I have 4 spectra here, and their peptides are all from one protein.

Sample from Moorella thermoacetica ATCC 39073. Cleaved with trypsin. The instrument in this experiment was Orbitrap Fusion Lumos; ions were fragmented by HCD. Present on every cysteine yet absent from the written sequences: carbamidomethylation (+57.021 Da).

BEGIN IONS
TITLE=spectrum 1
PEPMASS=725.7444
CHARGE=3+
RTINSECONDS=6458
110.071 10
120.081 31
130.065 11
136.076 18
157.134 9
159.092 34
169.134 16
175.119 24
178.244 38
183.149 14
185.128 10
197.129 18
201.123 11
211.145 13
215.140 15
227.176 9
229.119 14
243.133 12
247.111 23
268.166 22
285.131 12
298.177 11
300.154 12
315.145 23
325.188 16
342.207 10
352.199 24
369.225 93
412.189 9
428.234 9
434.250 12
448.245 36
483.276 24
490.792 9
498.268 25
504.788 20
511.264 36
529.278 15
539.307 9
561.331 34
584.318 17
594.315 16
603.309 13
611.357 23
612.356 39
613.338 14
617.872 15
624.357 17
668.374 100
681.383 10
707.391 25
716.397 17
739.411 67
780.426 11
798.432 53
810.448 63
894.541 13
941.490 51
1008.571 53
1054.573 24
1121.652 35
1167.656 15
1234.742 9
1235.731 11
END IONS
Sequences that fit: {"FHTIIWPIILMAAGIEPPR": 0.99}
Assignments: 110.071 (imm(H)), 120.081 (imm(F)), 159.092 (imm(W)), 175.119 (y1), 183.149 (internal PI-CO), 197.129 (internal TI-H2O), 211.145 (internal PI), 215.140 (internal TI), 227.176 (internal II), 243.133 (internal IE), 300.154 (internal GIE), 352.199 (y3-NH3), 369.225 (y3), 448.245 (b7++), 498.268 (y4), 504.788 (b8++), 561.331 (b9++), 611.357 (y5), 612.356 (b5), 617.872 (b10++), 668.374 (y6), 739.411 (y7), 780.426 (b6-H2O), 798.432 (b6), 810.448 (y8), 941.490 (y9), 1008.571 (b8), 1054.573 (y10), 1121.652 (b9), 1167.656 (y11), 1234.742 (b10)

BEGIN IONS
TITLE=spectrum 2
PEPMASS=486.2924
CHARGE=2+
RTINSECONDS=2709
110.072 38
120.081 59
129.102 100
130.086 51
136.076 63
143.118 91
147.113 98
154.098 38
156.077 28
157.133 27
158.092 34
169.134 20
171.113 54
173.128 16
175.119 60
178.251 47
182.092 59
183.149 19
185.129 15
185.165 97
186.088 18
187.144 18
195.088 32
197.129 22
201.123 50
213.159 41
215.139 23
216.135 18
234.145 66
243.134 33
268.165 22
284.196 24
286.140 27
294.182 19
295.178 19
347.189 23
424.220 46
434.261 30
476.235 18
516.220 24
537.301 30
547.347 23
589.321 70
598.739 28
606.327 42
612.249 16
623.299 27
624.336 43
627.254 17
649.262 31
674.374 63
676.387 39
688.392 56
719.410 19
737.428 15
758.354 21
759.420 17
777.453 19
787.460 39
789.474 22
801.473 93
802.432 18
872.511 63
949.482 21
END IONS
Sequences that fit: {"VALVLEAEK": 0.99}
Assignments: 129.102 (y1-H2O), 130.086 (y1-NH3), 143.118 (a2), 147.113 (y1), 171.113 (b2), 284.196 (b3), 347.189 (y3), 476.235 (y4), 589.321 (y5), 688.392 (y6), 801.473 (y7), 872.511 (y8)

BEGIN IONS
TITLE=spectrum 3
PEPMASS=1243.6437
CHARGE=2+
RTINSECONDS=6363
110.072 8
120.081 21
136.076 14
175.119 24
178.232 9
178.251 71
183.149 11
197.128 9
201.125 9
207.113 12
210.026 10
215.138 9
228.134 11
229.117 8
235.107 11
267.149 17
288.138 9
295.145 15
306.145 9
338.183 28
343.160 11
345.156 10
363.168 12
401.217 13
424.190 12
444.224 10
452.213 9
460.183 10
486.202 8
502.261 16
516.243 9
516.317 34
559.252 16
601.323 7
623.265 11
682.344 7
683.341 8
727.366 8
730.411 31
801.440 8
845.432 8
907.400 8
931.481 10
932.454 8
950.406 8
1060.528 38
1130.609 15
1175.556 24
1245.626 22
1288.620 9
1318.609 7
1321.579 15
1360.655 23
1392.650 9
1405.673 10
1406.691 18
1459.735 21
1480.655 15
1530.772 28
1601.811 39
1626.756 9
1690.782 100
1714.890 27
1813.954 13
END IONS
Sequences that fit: {"GIVSQGMVLAAVDDESLSLVTPER": 0.99}
Assignments: 175.119 (y1), 288.138 (internal GMV), 401.217 (y3), 502.261 (y4), 601.323 (y5), 801.440 (y7), 1130.609 (y10), 1245.626 (y11), 1360.655 (y12), 1459.735 (y13), 1530.772 (y14), 1601.811 (y15), 1714.890 (y16), 1813.954 (y17)

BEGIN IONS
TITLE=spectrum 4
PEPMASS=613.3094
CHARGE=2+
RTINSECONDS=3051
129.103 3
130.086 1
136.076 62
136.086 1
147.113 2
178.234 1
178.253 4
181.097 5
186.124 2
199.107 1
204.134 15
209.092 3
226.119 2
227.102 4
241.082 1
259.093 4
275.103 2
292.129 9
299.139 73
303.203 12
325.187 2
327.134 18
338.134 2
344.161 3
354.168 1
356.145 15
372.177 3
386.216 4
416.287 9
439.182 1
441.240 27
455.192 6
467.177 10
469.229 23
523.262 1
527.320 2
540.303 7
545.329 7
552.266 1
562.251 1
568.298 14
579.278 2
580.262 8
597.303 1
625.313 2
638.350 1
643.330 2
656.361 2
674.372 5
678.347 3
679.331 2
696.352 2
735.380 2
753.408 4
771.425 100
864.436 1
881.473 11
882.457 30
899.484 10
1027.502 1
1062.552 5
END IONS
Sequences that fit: {"YYQPEELVGK": 0.99}
Assignments: 129.103 (y1-H2O), 130.086 (y1-NH3), 136.076 (imm(Y)), 147.113 (y1), 186.124 (y2-H2O), 199.107 (internal PE-CO), 204.134 (y2), 209.092 (internal PE-H2O), 226.119 (internal QP), 227.102 (internal PE), 241.082 (internal EE-H2O), 259.093 (internal EE), 292.129 (internal YQ), 299.139 (a2), 303.203 (y3), 327.134 (b2), 338.134 (internal PEE-H2O), 354.168 (internal EEL-H2O), 356.145 (internal PEE), 372.177 (internal EEL), 386.216 (y7++), 416.287 (y4), 441.240 (y8-H2O++), 455.192 (b3), 469.229 (internal PEEL), 523.262 (y9-NH3++), 527.320 (y5-H2O), 545.329 (y5), 568.298 (internal PEELV), 656.361 (y6-H2O), 674.372 (y6), 753.408 (y7-H2O), 771.425 (y7), 881.473 (y8-H2O), 882.457 (y8-NH3), 899.484 (y8), 1062.552 (y9)

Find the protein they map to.
Methionine--tRNA ligase (metG, Q2RMF2).

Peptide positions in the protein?
FHTIIWPIILMAAGIEPPR (265-283), VALVLEAEK (559-567), YYQPEELVGK (595-604), GIVSQGMVLAAVDDESLSLVTPER (619-642).

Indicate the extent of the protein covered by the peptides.
Of 651 residues, they cover 62 (10%).